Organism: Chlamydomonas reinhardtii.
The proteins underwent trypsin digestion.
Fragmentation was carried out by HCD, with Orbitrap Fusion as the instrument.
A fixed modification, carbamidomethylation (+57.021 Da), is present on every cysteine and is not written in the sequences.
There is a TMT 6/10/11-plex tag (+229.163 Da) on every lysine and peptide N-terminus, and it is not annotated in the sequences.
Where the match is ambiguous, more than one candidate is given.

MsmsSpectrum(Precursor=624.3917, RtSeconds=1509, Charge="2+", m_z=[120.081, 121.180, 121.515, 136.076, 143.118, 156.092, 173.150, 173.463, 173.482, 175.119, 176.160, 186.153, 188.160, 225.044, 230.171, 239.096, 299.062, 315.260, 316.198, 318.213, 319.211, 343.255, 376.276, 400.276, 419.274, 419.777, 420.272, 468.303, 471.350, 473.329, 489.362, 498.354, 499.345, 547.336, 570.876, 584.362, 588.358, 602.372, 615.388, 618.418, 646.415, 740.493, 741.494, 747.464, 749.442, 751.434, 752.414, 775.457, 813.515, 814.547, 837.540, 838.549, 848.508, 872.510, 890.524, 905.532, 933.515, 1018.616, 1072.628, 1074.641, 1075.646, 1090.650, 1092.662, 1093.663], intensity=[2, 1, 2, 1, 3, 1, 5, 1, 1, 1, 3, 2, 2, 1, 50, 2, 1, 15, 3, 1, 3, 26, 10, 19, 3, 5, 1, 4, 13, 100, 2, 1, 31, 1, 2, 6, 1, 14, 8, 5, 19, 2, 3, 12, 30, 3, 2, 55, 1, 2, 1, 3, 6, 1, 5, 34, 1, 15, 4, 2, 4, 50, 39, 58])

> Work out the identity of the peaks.
376.276 = y1, 473.329 = y2, 602.372 = y3, 749.442 = y4, 848.508 = y5, 905.532 = y6, 343.255 = b1, 400.276 = b2, 499.345 = b3, 646.415 = b4, 775.457 = b5, 872.510 = b6, 584.362 = y3-H2O, 315.260 = a1, 471.350 = a3, 618.418 = a4, 747.464 = a5, 615.388 = parent-H2O^2+, 120.081 = imm. F, 230.171 = intact tag

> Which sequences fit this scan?
LGVFEPK
Estimated confidence: very high

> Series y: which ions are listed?
y1, y2, y3, y4, y5 and y6.

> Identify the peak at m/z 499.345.
Assignment for m/z 499.345: b3, i.e. the first 3 residues (LGV), charge 1+.

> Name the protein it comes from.
Nucleolar protein 56 (CHLRE_12g525200v5, A0A2K3D4E7), residues 96 to 102.